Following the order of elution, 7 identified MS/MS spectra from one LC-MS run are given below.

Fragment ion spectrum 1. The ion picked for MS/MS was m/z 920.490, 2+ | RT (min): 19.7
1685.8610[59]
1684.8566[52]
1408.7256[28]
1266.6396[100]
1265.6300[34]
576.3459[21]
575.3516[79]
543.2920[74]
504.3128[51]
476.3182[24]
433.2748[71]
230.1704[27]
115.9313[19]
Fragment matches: 543.2920 y5, 1265.6300 y12, 433.2748 b1 +(tmtpro)-Q, 504.3128 b2 +A, 575.3516 b3 +A, 476.3182 a2
Proposed peptide: (tmtpro)-QAAPGPQQSQPPSSR
Confidence in the match: 0.90

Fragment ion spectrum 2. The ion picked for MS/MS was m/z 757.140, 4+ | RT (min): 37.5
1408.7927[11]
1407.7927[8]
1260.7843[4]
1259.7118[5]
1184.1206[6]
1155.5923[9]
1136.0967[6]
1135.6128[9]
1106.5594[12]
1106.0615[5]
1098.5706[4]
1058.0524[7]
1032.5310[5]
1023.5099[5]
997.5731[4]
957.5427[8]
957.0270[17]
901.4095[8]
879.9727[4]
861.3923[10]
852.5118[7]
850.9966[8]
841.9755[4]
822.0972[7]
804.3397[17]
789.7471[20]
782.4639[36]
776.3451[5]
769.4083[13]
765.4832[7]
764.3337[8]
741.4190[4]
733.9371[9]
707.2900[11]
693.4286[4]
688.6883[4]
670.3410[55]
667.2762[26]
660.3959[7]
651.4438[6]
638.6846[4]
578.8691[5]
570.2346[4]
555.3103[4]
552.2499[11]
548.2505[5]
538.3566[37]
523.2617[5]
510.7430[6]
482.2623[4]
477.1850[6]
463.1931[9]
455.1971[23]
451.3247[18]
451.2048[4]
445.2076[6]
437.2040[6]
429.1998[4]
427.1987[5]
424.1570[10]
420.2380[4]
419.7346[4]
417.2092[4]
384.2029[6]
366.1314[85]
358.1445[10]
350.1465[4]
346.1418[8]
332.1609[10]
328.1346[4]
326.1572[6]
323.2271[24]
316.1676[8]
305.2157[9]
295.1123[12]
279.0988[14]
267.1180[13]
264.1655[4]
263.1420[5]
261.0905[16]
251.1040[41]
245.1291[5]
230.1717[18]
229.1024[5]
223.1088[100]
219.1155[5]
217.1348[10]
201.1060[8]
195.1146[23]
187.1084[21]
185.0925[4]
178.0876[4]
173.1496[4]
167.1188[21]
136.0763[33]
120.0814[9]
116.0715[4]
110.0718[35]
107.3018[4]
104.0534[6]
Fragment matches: 451.3247 y1 +K(tmtpro), 538.3566 y2 +S, 651.4438 y3 +I, 765.4832 y4 +N, 852.5118 y5 +S, 1259.7118 y8 +PFY, 555.3103 b2 +(tmtpro)-SY, 670.3410 b3 +D, 769.4083 b4 +V, 997.5731 y6-H2O, 1023.5099 y15-NH3++, 741.4190 a4, 326.1572 int PPM, 350.1465 int PDH, 358.1445 int PME, 455.1971 int PPME, 552.2499 int PPPME, 667.2762 int PPMEPD, 707.2900 int PMEPDH, 104.0534 imm. M, 110.0718 imm. H, 120.0814 imm. F, 136.0763 imm. Y, 305.2157 whole tag
Proposed peptide: (tmtpro)-SYDVPPPPMEPDHPFYSNISK(tmtpro)
Confidence in the match: 0.90

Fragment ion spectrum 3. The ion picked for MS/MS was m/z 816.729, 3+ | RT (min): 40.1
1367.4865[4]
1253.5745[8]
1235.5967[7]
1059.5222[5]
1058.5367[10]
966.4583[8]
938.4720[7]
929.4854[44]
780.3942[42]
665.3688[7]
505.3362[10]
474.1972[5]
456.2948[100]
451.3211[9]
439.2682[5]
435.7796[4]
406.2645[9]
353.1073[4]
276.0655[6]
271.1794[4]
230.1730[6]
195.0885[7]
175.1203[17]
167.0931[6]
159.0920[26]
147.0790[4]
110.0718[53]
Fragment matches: 175.1203 y1 +R, 456.2948 y4 +PAL, 929.4854 y8, 1058.5367 y9 +E, 406.2645 b1 +(tmtpro)-T, 505.3362 b2 +V, 665.3688 b3 +C(cam), 780.3942 b4 +D, 966.4583 b5 +W, 1253.5745 b8 +ETG, 271.1794 y2-NH3, 439.2682 y4-NH3, 1235.5967 y11-NH3, 167.0931 int GH-CO, 195.0885 int GH, 276.0655 int C(cam)D, 110.0718 imm. H, 159.0920 imm. W
Proposed peptide: (tmtpro)-TVC(cam)DWETGHEPFNDPALR
Confidence in the match: 0.99

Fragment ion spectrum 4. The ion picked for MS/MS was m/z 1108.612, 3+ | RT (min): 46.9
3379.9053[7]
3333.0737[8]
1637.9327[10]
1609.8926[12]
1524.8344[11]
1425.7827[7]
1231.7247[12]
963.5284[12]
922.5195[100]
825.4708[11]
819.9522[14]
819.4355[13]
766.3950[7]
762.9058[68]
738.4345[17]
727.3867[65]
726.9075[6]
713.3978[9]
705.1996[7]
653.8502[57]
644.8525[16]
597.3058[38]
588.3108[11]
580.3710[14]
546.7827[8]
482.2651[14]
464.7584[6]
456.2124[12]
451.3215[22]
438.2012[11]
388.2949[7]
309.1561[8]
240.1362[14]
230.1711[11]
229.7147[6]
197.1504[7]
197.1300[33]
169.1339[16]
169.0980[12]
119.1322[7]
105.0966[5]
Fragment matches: 451.3215 y1 +K(tmtpro), 580.3710 y2 +E, 738.4345 y4 +SA, 825.4708 y5 +S, 922.5195 y6 +P, 1231.7247 y9 +PVI, 963.5284 b7, 482.2651 b7++, 546.7827 b8++ +E, 597.3058 b9++ +T, 653.8502 b10++ +L, 727.3867 b11++ +F, 762.9058 b12++ +A, 819.4355 b13++ +L, 588.3108 b9-H2O++, 644.8525 b10-H2O++, 169.0980 int PA, 169.1339 int PV-CO, 197.1300 int PV, 240.1362 int PAA, 456.2124 int PAASE
Proposed peptide: (tmtpro)-RGSGSVDETLFALPAASEPVIPSSAEK(tmtpro)
Confidence in the match: 0.99

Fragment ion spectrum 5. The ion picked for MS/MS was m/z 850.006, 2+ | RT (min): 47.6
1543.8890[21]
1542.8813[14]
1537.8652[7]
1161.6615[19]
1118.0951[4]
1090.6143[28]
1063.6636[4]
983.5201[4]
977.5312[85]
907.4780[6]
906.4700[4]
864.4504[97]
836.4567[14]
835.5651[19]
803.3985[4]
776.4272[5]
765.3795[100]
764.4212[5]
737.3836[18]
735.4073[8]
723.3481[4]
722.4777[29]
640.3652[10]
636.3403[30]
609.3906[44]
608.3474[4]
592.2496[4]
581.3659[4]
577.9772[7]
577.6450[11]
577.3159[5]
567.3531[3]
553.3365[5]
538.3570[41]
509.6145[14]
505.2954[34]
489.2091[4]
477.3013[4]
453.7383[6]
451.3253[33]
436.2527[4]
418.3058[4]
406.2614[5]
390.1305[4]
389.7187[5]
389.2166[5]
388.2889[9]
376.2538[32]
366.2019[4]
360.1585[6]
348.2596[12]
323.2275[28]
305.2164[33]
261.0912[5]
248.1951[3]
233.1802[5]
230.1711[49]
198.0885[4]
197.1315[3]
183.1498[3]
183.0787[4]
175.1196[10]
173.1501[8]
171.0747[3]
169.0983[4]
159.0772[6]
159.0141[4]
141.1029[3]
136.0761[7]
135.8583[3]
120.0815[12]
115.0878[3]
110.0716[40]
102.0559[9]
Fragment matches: 451.3253 y1 +K(tmtpro), 538.3570 y2 +S, 609.3906 y3 +A, 722.4777 y4 +L, 835.5651 y5 +L, 1063.6636 y7 +EV, 376.2538 b1 +(tmtpro)-A, 505.2954 b2 +E, 636.3403 b3 +M, 765.3795 b4 +E, 864.4504 b5 +V, 977.5312 b6 +L, 1090.6143 b7 +L, 1161.6615 b8 +A, 348.2596 a1, 477.3013 a2, 608.3474 a3, 737.3836 a4, 836.4567 a5, 159.0772 int AS, 261.0912 int EM, 360.1585 int MEV, 102.0559 imm. E, 305.2164 whole tag
Proposed peptide: (tmtpro)-AEMEVLLASK(tmtpro)
Confidence in the match: 0.99

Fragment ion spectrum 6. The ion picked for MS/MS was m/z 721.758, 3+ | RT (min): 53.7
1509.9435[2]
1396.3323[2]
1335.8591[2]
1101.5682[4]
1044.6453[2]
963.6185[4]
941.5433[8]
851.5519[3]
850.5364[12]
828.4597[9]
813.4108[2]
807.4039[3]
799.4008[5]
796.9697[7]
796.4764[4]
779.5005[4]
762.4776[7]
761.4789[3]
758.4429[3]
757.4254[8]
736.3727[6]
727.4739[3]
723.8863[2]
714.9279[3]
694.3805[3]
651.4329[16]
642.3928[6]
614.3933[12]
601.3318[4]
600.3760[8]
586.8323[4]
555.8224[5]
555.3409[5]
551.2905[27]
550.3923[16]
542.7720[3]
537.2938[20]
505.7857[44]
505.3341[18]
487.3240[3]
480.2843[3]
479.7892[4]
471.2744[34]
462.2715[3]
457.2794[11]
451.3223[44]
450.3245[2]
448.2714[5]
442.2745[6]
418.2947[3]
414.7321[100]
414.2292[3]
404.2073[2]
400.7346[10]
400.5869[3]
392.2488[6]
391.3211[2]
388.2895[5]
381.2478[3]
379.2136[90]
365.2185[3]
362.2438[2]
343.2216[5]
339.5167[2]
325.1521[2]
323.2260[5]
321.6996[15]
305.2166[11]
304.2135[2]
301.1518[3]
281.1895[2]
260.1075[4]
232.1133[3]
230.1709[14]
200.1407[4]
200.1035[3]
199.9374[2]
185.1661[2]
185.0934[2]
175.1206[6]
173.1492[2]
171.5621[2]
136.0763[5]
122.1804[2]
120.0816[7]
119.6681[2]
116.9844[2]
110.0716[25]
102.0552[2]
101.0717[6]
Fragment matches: 451.3223 y1 +K(tmtpro), 550.3923 y2 +V, 651.4329 y3 +T, 779.5005 y4 +Q, 850.5364 y5 +A, 963.6185 y6 +L, 392.2488 b1 +(tmtpro)-S, 505.3341 b2 +L, 642.3928 b3 +H, 321.6996 b3++, 757.4254 b4 +D, 379.2136 b4++, 828.4597 b5 +A, 414.7321 b5++, 941.5433 b6 +L, 471.2744 b6++, 1101.5682 b7 +C(cam), 551.2905 b7++, 762.4776 y4-NH3, 381.2478 y4-H2O++, 487.3240 b2-H2O, 462.2715 b6-H2O++, 614.3933 a3, 200.1035 int AQ, 232.1133 int C(cam)V-CO, 260.1075 int C(cam)V, 301.1518 int AQT, 101.0717 imm. Q, 110.0716 imm. H, 305.2166 whole tag
Proposed peptide: (tmtpro)-SLHDALC(cam)VLAQTVK(tmtpro)
Confidence in the match: 0.99

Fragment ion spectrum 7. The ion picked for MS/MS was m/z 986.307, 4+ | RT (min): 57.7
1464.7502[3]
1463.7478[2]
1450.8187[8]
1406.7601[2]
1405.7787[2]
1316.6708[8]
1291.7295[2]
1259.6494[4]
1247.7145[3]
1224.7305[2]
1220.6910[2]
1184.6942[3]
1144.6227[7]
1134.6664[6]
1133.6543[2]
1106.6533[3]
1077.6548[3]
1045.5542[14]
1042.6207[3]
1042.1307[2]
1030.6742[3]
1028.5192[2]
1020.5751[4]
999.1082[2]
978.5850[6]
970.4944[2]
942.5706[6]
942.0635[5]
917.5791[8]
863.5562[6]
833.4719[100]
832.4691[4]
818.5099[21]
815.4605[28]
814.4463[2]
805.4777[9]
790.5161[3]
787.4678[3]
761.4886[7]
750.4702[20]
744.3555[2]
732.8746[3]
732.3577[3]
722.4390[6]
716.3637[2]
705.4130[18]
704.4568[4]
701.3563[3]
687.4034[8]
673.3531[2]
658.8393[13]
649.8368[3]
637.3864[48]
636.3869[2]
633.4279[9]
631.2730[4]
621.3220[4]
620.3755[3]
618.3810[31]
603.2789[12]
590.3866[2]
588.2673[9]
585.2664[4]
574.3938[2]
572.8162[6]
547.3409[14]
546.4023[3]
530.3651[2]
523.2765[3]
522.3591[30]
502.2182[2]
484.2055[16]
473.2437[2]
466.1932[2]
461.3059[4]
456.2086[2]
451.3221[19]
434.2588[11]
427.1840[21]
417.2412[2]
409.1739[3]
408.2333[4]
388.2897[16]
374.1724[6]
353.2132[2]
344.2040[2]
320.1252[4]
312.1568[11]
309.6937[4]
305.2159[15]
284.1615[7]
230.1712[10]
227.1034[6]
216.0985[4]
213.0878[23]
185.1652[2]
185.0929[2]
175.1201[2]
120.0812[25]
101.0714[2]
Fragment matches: 451.3221 y1 +K(tmtpro), 522.3591 y2 +A, 434.2588 b1 +(tmtpro)-E, 547.3409 b2 +L, 618.3810 b3 +A, 705.4130 b4 +S, 833.4719 b5 +Q, 1045.5542 b7 +PD, 1144.6227 b8 +V, 1259.6494 b9 +D, 1316.6708 b10 +G, 1463.7478 b11 +F, 687.4034 b4-H2O, 815.4605 b5-H2O, 1028.5192 b7-NH3, 590.3866 a3, 805.4777 a5, 185.0929 int PD-CO, 213.0878 int PD, 216.0985 int SQ, 227.1034 int PE, 312.1568 int PDV, 320.1252 int DGF, 374.1724 int PEF, 427.1840 int PDVD, 473.2437 int PEFV, 484.2055 int PDVDG, 530.3651 int K(tmtpro)P, 588.2673 int PEFVD, 631.2730 int PDVDGF, 633.4279 int SLK(tmtpro), 701.3563 int PEFVDI, 101.0714 imm. Q, 120.0812 imm. F, 305.2159 whole tag, 1464.7502 b11 13C
Proposed peptide: (tmtpro)-ELASQPDVDGFLVGGASLK(tmtpro)PEFVDIINAK(tmtpro)
Confidence in the match: 0.90

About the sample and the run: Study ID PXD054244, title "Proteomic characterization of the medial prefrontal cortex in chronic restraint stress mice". Material from Mus musculus was analysed. Sample details: material: medial prefrontal cortex. Digested with trypsin. Which instrument? Orbitrap Fusion Lumos.